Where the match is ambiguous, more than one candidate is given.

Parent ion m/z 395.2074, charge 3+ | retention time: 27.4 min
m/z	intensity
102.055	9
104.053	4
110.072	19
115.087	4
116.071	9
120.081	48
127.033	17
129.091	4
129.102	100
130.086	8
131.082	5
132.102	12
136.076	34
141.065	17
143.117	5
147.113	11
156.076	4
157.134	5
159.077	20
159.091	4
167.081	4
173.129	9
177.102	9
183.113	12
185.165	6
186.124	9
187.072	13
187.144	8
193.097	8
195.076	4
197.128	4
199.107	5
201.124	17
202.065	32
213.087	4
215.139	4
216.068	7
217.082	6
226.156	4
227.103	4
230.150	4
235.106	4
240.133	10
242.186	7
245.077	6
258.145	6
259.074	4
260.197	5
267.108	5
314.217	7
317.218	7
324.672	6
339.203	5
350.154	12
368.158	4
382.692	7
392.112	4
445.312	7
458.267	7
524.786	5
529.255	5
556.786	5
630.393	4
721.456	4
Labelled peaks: 102.055 immonium E, 104.053 immonium M, 132.102 y1, 136.076 immonium Y, 159.077 a2, 187.072 b2, 242.186 y2-H2O, 260.197 y2, 317.218 y3, 445.312 y4, 524.786 y9-CH4SO(2+), 556.786 y9(2+), 721.456 y6
Likeliest peptide: ADEM[Oxidation]YLKGKL
Probability: 0.99
Other candidates: none
PTMs: oxidation on M4 | Chemical formula: C52H86N12O17S | Precursor mass error: +4.1 ppm | Backbone bonds with an ion: 7 of 9 | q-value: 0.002 | Neutral mass: 1182.600 Da | Residues whose order the peaks leave open: E3-M4, Y5-L6

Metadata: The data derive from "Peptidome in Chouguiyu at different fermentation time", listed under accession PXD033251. Sample organism: Siniperca chuatsi. Experimental condition: material: fermented fish (Chouguiyu); treatment: spontaneous fermentation; time: 8 days fermentation; extract: peptide extract (0.01 M HCl, ethanol deproteinised). Enzyme: none (no digestion step). For these measurements the instrument was Q Exactive HF and fragmentation was done by HCD.